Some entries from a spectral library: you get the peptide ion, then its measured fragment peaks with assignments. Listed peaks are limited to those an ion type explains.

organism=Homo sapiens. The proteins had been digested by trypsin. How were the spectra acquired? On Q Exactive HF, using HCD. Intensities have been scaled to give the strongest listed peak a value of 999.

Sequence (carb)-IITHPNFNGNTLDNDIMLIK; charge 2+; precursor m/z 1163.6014
129.103  384 a1
147.113  390 y1
157.098  286 b1
245.132  184 int IM
260.197  529 y2
270.182  518 b2
345.103  192 int DND
353.220  326 b3-H2O
371.230  375 b3
373.281  398 y3
458.190  187 int LDND
480.293  315 a4
490.277  598 b4-H2O
504.323  541 y4
508.288  449 b4
617.406  338 y5
626.808  192 b11++
846.889  399 b15-NH3++
855.398  324 b15++
909.953  237 y16++
961.501  193 y8
969.479  231 y17-H2O++
980.494  230 b8
1151.570  200 b10
1155.095  266 precursor-NH3++
1252.616  204 b11
1346.712  165 y12
1365.700  213 b12
1480.729  169 b13
1709.789  265 b15
1818.917  999 y16
How sure: probable, 85%

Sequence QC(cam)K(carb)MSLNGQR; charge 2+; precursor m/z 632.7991
173.129  412 int SL-CO
175.120  294 y1
201.124  380 int SL
271.086  148 b2-H2O
272.070  201 b2-NH3
289.098  96 b2
360.199  204 y3
443.174  153 b3-NH3
474.243  360 y4
587.329  277 y5
623.796  284 precursor-H2O++
674.360  999 y6
805.402  756 y7
959.474  179 y8-NH3
976.503  152 y8
How sure: probable, 90%

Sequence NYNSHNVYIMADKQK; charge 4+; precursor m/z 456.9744
129.103  359 y1-H2O
136.076  999 immonium Y
147.113  120 y1
244.130  93 int DK
250.120  225 a2
258.145  81 y2-NH3
275.173  82 y2
295.169  87 y5++
360.690  143 y6++
403.266  130 y3
417.231  85 y7++
518.293  131 y4
589.331  446 y5
720.373  495 y6
833.460  130 y7
How sure: secure, 99%